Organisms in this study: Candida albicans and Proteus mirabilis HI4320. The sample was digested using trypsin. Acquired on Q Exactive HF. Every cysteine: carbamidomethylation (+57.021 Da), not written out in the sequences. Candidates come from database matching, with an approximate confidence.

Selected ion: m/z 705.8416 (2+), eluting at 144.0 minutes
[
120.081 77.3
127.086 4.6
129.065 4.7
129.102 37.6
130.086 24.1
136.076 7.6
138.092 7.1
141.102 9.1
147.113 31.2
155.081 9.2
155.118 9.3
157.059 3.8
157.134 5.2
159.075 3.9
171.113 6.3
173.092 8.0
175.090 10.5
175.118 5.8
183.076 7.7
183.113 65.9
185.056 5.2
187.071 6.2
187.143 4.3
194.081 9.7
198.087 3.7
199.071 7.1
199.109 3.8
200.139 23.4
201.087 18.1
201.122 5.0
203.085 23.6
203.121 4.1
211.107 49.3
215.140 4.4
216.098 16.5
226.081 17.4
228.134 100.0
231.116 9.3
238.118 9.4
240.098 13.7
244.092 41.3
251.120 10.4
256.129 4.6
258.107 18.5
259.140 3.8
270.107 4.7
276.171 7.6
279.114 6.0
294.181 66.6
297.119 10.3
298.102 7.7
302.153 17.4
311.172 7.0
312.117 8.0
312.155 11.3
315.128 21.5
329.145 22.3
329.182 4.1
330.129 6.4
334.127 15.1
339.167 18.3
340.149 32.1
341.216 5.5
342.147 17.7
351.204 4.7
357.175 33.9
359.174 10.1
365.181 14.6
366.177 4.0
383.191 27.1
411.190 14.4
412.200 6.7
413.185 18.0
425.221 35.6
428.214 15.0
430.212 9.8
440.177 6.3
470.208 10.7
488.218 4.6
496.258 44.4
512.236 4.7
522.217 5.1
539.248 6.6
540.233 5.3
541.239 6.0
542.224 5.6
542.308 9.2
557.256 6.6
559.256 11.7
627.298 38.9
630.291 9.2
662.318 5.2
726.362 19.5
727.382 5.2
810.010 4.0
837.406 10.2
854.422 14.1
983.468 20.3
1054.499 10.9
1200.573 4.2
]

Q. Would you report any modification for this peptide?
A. No, none.

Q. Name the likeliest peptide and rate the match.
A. LNEAEQVMAMFK
Probability: 0.99
Lower-ranked matches: nothing close

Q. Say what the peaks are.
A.
immonium F	120.081
y1-H2O	129.102
y1-NH3	130.086
y1	147.113
EA-CO internal	173.092
MA-CO internal	175.090
EA-H2O internal	183.076
a2	200.139
EA internal	201.087
MA internal	203.085
VM-CO internal	203.121
b2-NH3	211.107
NE-CO internal	216.098
NE-H2O internal	226.081
b2	228.134
VM internal	231.116
EQ-H2O internal	240.098
NE internal	244.092
MF-CO internal	251.120
EQ internal	258.107
y2-H2O	276.171
MF internal	279.114
y2	294.181
NEA-H2O internal	297.119
VMA internal	302.153
EAE-H2O internal	312.117
NEA internal	315.128
AEQ internal	329.145
a3	329.182
EAE internal	330.129
MAM internal	334.127
b3-H2O	339.167
b3-NH3	340.149
b3	357.175
QVM internal	359.174
b4-NH3	411.190
y3	425.221
b4	428.214
QVMA internal	430.212
EQVM internal	488.218
y4	496.258
b5-H2O	539.248
b5-NH3	540.233
b5	557.256
y5	627.298
y6	726.362
y7-NH3	837.406
y7	854.422
y8	983.468
y9	1054.499

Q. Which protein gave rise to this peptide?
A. GMP synthase [glutamine-hydrolyzing] (guaA, B4EY59, Proteus mirabilis), residues 267 to 278.

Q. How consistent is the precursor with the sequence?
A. Computed m/z 705.8414, giving +0.2 ppm error.